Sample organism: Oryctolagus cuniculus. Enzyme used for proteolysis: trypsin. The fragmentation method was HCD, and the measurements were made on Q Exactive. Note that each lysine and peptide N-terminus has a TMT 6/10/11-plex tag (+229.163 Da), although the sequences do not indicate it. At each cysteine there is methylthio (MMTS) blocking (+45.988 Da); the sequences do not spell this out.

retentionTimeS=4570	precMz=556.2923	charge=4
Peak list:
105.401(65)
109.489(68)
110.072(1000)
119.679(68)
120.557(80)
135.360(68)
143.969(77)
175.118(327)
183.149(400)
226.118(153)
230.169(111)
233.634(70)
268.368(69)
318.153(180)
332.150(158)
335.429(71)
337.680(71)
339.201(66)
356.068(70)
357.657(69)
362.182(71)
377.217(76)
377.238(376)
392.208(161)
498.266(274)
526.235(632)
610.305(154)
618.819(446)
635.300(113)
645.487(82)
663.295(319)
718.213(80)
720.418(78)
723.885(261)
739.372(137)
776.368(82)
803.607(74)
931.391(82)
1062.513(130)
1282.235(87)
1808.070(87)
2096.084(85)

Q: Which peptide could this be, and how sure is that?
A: FCHLPIPQLDREPPER, 99%

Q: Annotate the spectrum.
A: y1 +R (175.12); y4 +PPE (498.27); y6++ +RE (392.21); y10++ (618.82); y12++ +PI (723.89); b1 +F (377.24); b2 +C (526.24); b3 +H (663.30); b3++ (332.15); y10-NH3++ (610.31); a3 (635.30); int. PQ (226.12); int. IPQ (339.20); int. PQLDRE (739.37); imm. H (110.07); cleaved tag (230.17)